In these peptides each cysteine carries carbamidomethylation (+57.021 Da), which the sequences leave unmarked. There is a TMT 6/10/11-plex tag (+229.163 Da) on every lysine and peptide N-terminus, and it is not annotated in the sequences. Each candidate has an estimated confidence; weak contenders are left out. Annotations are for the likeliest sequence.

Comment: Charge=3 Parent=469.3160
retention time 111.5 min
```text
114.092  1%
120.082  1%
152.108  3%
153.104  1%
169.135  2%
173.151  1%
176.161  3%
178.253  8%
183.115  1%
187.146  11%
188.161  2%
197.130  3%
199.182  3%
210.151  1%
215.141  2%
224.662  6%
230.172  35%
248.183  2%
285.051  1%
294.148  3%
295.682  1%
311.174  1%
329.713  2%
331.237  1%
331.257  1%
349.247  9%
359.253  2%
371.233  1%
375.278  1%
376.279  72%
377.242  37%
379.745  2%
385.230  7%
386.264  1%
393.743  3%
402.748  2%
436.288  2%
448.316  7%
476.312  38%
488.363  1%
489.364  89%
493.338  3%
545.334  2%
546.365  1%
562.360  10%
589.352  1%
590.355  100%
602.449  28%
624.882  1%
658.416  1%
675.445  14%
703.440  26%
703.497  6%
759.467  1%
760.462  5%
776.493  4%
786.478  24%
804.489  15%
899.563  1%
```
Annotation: 120.08 [F immonium]; 187.15 [internal-LT-CO]; 197.13 [internal-LT-H2O]; 215.14 [internal-LT]; 230.17 [cleaved tag]; 349.25 [a1]; 359.25 [y1-NH3]; 376.28 [y1]; 377.24 [b1]; 448.32 [a2]; 476.31 [b2]; 489.36 [y2]; 562.36 [a3]; 590.36 [b3]; 602.45 [y3]; 675.45 [a4]; 703.44 [b4]; 703.50 [y4]; 776.49 [a5]; 786.48 [b5-H2O]; 804.49 [b5]; 899.56 [b6-H2O]
Best hit: FVNLTILK
Chance of being right: 99%
Elemental formula: C62[13C]8H118N12[15N]2O15; Calculated mass: 1404.9110 Da; Precursor mass error: +10.8 ppm; Explained intensity: 87%; Bonds covered: 7 of 7; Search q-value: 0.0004; From protein: Abortive phage infection protein C-terminal domain-containing protein (Dhaf_2826, B8FXD1); Protein positions: 31-38; Protein's organism: Desulfitobacterium hafniense; Observed mass: 1404.926 Da

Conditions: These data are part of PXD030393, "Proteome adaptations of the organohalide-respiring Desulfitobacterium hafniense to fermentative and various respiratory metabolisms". Species sampled: Desulfitobacterium hafniense DCB-2. Recorded for this sample: strain: DCB-2; material: cells; extract: OFF-Gel peptide fraction; fraction: 12. Digestion: trypsin. Recorded with HCD fragmentation (instrument: Orbitrap Fusion Lumos).